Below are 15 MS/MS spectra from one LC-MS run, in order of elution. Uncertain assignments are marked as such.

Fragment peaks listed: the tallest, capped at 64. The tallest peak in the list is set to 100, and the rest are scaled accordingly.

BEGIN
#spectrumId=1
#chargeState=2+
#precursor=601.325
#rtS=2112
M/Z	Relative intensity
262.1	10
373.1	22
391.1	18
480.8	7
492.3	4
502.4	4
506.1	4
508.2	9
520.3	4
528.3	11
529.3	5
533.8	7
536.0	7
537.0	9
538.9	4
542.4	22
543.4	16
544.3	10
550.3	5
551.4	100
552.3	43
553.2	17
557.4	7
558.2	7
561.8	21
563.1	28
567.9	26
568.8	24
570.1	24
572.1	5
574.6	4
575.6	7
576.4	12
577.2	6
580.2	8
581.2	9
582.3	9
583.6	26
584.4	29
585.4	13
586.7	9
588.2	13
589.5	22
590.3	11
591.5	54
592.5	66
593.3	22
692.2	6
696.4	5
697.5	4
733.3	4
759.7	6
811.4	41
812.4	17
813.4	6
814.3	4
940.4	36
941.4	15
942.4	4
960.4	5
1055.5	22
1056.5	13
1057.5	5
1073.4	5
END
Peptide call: no peptide assigned

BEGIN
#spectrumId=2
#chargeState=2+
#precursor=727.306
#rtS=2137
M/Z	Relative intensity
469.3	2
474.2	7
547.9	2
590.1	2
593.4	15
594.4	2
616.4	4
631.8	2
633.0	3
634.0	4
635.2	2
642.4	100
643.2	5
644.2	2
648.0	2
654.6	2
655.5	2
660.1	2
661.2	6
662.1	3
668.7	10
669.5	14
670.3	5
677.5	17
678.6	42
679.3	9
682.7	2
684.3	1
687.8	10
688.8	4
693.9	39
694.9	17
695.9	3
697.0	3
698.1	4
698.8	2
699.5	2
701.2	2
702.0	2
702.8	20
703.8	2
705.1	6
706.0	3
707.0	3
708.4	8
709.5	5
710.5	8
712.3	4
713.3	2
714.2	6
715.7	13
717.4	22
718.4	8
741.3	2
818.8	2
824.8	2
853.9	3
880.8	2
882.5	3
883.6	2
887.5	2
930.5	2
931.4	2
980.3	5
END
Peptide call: unassigned

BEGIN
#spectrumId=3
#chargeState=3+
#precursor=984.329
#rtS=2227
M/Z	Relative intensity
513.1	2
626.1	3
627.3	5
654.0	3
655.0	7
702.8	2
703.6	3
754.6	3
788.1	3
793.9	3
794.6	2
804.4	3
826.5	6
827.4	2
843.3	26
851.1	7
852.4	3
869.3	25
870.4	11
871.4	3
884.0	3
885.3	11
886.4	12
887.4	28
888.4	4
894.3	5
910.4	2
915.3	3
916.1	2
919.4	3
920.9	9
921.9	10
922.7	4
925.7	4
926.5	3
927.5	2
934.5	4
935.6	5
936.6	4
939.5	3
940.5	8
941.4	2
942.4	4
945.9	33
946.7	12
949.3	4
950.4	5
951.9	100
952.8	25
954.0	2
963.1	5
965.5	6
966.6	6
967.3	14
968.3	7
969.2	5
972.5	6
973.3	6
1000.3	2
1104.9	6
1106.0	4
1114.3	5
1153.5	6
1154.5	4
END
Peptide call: unassigned

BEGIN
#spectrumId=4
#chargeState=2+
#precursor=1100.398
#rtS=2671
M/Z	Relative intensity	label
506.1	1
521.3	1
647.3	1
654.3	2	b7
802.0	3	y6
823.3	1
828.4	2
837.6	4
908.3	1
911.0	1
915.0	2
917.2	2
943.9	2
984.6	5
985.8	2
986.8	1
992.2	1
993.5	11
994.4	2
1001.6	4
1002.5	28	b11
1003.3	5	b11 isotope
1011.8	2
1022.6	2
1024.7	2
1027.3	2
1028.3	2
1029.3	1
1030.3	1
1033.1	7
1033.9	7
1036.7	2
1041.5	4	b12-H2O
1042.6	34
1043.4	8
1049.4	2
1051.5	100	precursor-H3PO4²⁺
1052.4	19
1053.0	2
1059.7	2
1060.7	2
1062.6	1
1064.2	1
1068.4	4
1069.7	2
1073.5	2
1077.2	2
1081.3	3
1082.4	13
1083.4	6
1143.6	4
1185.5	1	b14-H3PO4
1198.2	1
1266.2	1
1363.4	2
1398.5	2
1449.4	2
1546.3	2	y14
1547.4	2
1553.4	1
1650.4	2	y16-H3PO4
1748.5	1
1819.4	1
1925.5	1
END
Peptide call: APLVASDSSSSGGS[+79.9663]DS[+79.9663]EDDEK [0.80]

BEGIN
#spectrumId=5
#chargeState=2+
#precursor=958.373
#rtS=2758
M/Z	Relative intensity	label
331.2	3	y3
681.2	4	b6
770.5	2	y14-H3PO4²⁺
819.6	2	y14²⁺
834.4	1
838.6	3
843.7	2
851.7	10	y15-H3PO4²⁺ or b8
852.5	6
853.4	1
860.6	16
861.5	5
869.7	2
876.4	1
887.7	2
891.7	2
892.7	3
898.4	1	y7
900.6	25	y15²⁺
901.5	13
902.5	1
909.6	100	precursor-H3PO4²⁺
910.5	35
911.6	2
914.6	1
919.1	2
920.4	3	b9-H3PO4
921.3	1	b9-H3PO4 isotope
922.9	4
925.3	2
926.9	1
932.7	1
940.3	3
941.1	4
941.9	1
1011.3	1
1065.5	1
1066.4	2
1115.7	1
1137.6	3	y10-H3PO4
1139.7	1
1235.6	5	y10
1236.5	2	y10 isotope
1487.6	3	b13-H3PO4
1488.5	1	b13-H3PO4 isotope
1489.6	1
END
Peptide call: DYSEADGLS[+79.9663]ERTT[+79.9663]PSK [0.65] / DYSEADGLS[+79.9663]ERT[+79.9663]TPSK [0.15] / DYSEADGLSERT[+79.9663]T[+79.9663]PSK [0.05]
Organism: Mus musculus

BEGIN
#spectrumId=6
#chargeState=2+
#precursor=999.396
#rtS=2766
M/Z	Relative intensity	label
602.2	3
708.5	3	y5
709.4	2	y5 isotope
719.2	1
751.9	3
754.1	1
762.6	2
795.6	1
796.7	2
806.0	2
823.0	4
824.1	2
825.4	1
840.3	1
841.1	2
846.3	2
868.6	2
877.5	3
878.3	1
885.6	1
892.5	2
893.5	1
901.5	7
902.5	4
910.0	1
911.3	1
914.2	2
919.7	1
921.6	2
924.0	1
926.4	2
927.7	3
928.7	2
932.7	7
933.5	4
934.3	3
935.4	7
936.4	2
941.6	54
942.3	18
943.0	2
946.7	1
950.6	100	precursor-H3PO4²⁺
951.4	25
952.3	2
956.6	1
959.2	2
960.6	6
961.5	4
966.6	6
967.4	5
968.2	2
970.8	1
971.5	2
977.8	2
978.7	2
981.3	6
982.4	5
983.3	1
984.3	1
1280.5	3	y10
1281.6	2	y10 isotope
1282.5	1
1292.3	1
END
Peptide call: GYSS[+79.9663]QDAEEQDREFEK [0.70] / GYS[+79.9663]SQDAEEQDREFEK [0.30]
Organism: Mus musculus

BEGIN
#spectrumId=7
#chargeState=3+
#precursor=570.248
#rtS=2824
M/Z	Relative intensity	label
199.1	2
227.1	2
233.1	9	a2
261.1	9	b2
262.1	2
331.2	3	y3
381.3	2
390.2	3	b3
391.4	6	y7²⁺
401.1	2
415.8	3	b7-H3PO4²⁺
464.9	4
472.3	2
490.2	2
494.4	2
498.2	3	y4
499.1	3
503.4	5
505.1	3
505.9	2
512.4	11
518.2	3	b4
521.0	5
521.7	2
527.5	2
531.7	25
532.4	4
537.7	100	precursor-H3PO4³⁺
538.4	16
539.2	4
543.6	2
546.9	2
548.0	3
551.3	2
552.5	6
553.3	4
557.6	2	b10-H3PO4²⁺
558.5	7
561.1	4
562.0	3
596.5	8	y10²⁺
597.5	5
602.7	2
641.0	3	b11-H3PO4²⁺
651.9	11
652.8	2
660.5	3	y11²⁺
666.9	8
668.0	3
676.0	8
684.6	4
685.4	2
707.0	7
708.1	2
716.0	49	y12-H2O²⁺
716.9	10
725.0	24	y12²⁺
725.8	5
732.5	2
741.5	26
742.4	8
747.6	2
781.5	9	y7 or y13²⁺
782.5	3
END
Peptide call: FLEQSRS[+79.9663]PSVS[+79.9663]PSK [0.65] / FLEQS[+79.9663]RSPSVS[+79.9663]PSK [0.20]
Organism: Mus musculus

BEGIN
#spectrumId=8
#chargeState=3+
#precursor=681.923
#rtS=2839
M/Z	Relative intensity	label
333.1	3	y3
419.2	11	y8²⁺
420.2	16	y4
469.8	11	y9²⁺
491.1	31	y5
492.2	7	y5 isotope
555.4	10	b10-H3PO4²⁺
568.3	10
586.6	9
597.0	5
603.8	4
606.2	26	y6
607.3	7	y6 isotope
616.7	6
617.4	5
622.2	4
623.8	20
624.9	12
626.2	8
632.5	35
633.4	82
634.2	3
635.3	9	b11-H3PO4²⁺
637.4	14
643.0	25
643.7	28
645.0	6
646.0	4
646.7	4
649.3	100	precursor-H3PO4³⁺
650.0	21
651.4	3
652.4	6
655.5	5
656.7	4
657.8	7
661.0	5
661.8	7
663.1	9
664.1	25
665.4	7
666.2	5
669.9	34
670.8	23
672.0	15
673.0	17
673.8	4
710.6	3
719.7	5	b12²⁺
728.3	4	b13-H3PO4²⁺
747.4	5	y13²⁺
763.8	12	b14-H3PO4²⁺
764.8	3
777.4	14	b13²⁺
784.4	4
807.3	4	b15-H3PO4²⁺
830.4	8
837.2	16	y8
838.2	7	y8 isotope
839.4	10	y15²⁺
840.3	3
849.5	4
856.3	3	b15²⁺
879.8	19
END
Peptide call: AKS[+79.9663]PSSDS[+79.9663]WTC[+57.0215]ADASTGR [0.55] / AKS[+79.9663]PSSDSWT[+79.9663]C[+57.0215]ADASTGR [0.15] / AKS[+79.9663]PSS[+79.9663]DSWTC[+57.0215]ADASTGR [0.10] / AKSPS[+79.9663]SDS[+79.9663]WTC[+57.0215]ADASTGR [0.05]
Organism: Mus musculus

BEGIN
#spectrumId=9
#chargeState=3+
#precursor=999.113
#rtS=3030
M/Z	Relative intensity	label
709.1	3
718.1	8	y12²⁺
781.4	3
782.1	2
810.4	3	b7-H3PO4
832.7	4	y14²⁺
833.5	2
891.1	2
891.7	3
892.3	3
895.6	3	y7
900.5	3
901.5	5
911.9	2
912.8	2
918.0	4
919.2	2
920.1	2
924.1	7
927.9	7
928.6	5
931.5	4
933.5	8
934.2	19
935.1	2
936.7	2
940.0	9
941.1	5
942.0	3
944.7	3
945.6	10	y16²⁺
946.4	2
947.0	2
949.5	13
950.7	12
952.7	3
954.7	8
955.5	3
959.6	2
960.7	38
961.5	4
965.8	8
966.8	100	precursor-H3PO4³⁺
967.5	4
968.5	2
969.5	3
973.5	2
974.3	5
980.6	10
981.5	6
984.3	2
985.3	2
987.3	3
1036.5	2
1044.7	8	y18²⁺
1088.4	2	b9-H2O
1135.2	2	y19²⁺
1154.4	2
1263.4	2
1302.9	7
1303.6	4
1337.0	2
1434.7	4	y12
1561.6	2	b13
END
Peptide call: SHS[+79.9663]PTHT[+79.9663]PTPETKPPTEDELHQQIK [0.50] / SHS[+79.9663]PTHTPT[+79.9663]PETKPPTEDELHQQIK [0.15] / S[+79.9663]HSPTHT[+79.9663]PTPETKPPTEDELHQQIK [0.10] / S[+79.9663]HS[+79.9663]PTHTPTPETKPPTEDELHQQIK [0.05]
Organism: Mus musculus

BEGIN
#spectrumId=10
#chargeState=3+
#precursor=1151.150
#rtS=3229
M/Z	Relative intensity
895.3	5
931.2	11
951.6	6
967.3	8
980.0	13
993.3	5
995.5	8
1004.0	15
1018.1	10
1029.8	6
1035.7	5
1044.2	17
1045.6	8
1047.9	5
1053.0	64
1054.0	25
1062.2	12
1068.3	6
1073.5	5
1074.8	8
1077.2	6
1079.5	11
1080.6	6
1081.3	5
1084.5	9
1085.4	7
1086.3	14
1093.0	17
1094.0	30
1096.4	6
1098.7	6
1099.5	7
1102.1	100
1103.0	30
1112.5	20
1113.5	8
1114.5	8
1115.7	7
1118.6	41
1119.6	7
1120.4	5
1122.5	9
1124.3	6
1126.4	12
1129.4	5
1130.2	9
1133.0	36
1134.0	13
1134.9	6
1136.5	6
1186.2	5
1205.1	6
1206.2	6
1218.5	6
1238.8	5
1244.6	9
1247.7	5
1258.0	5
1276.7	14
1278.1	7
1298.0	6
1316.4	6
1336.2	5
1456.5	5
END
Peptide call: no reliable match

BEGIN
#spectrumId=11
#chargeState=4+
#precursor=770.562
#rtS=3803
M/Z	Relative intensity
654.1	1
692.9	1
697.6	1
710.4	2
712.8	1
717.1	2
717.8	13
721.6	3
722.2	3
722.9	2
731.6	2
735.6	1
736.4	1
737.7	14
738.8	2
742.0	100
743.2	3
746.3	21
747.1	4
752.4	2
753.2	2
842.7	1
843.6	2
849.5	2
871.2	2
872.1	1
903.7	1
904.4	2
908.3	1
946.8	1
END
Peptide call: no peptide assigned

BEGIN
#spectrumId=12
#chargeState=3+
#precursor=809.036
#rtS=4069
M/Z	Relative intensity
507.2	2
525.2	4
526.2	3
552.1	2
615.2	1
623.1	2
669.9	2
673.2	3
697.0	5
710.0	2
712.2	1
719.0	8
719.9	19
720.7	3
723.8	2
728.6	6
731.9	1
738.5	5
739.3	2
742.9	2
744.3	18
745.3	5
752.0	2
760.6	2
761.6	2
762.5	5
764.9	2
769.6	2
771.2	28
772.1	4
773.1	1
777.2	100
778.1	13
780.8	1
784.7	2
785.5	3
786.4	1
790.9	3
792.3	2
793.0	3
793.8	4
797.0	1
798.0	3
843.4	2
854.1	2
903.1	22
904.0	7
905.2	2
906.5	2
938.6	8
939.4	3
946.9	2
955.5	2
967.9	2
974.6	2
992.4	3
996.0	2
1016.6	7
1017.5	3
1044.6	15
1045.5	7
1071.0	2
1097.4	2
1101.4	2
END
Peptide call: no peptide assigned

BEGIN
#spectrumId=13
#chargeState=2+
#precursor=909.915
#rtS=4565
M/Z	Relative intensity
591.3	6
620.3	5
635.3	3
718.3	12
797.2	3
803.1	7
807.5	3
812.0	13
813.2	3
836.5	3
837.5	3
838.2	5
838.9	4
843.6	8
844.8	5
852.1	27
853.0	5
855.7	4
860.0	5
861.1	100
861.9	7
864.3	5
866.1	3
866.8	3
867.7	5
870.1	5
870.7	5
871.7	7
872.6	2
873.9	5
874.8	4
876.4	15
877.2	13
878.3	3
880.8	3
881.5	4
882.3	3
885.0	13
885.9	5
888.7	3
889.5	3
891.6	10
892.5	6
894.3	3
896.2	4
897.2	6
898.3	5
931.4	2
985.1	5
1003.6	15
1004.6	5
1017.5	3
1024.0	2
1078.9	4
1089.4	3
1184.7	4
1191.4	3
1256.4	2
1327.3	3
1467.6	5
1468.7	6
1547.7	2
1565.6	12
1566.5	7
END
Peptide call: not identified

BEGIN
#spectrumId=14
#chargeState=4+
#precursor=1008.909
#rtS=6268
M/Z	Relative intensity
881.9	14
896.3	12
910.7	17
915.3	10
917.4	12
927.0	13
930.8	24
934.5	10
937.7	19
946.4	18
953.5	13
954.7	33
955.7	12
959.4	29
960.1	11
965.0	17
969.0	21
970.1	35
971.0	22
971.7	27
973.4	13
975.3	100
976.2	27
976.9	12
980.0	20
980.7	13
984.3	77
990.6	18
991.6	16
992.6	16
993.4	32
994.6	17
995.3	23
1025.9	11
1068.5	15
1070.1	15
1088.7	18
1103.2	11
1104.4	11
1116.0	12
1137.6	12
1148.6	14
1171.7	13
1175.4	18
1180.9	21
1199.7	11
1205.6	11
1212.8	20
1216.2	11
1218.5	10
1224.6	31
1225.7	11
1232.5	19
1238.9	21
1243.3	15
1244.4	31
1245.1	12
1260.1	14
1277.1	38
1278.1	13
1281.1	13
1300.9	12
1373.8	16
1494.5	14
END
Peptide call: none found

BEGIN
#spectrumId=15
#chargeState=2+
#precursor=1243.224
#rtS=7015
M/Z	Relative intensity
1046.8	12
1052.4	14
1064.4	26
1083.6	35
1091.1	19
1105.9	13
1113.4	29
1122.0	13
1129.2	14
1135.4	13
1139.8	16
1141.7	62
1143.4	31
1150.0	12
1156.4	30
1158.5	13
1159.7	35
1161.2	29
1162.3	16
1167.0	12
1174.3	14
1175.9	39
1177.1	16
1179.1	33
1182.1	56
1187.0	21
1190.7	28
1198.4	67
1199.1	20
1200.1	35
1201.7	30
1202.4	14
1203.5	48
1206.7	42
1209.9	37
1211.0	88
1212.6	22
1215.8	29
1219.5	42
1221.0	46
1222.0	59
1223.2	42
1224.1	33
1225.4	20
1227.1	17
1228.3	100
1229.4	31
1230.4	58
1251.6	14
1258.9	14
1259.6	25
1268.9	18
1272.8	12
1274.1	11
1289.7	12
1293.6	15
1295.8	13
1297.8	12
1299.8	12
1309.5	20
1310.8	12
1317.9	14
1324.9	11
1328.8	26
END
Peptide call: unassigned

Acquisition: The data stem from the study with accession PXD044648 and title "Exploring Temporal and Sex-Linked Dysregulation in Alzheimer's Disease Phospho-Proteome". The material is from Mus musculus. Experimental condition: material: hippocampus; time: 9 months of age; extract: TiO2-enriched phosphopeptides. Enzyme: trypsin. Mass spectrometer: LTQ Orbitrap Elite. Fragmentation method: CID. Fragment m/z values are accurate only to about 0.5.